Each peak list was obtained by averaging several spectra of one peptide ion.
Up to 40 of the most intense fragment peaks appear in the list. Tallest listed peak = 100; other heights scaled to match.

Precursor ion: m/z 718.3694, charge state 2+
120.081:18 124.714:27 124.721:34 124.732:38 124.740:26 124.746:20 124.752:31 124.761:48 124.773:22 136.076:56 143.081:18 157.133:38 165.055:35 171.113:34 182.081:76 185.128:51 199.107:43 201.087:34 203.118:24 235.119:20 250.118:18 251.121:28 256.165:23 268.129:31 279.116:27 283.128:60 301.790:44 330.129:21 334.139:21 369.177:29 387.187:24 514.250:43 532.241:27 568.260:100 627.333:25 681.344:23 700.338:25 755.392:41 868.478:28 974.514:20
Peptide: LAAEELQLPTSTY - 0.99
Theoretical neutral mass: 1434.7242 Da | Intensity explained: 55% | Cleavages seen: 8 of 12 | Source protein: Formate-dependent phosphoribosylglycinamide formyltransferase (purT, P33221) | Position in protein: 120-132 | Order not fixed by the main ion series: L1-A2, P9-S11
What each peak is:
136.076: Y immonium
143.081: int AA
157.133: a2
171.113: int PT-CO
182.081: y1
185.128: b2
199.107: int PT
201.087: int AE
256.165: b3
283.128: y2
330.129: int AEE
387.187: int PTST
514.250: b5
568.260: y5
627.333: b6
681.344: y6
755.392: b7
868.478: b8

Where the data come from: Source species: Escherichia coli. The technique used to fragment the peptides was HCD.